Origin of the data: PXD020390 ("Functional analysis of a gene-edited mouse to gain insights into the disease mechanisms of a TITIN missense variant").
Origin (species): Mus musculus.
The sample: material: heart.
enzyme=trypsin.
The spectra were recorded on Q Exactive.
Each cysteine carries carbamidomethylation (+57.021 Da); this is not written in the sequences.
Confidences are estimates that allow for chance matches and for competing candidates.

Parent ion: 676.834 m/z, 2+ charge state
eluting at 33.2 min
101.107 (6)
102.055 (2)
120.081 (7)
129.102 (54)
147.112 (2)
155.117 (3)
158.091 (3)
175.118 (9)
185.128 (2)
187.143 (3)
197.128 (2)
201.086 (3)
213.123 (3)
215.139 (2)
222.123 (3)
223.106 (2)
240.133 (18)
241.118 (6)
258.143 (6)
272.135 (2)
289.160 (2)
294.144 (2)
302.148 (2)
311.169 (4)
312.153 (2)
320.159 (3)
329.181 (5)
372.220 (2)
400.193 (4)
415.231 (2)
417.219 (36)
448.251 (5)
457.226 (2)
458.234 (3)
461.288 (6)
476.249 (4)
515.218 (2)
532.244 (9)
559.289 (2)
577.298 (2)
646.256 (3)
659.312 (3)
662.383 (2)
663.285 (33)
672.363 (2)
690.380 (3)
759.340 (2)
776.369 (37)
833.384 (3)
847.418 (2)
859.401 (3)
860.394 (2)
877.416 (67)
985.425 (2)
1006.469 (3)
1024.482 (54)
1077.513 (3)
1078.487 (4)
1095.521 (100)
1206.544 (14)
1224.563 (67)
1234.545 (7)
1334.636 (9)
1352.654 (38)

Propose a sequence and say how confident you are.
KEAFTIMDQNR
Estimated confidence: 99%

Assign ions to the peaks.
175.12 -> y1, 289.16 -> y2, 417.22 -> y3, 532.24 -> y4, 663.29 -> y5, 776.37 -> y6, 877.42 -> y7, 1024.48 -> y8, 1095.52 -> y9, 1224.56 -> y10, 258.14 -> b2, 329.18 -> b3, 476.25 -> b4, 577.30 -> b5, 690.38 -> b6, 158.09 -> y1-NH3, 272.14 -> y2-NH3, 400.19 -> y3-NH3, 515.22 -> y4-NH3, 646.26 -> y5-NH3, 759.34 -> y6-NH3, 859.40 -> y7-H2O, 860.39 -> y7-NH3, 1006.47 -> y8-H2O, 1077.51 -> y9-H2O, 1078.49 -> y9-NH3, 1206.54 -> y10-H2O, 240.13 -> b2-H2O, 241.12 -> b2-NH3, 311.17 -> b3-H2O, 312.15 -> b3-NH3, 458.23 -> b4-H2O, 559.29 -> b5-H2O, 672.36 -> b6-H2O, 101.11 -> a1, 448.25 -> a4, 662.38 -> a6, 1352.65 -> p, 187.14 -> internal TI-CO, 197.13 -> internal TI-H2O, 201.09 -> internal EA, 215.14 -> internal TI, 302.15 -> internal AFT-H2O, 320.16 -> internal AFT, 102.06 -> E immonium, 120.08 -> F immonium

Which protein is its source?
Myosin regulatory light chain 2, ventricular/cardiac muscle isoform (Myl2, P51667), residues 30 to 40 (not unique: other genes encoding it, 1).

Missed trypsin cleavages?
Cleavage was missed after K1, for a total of 1.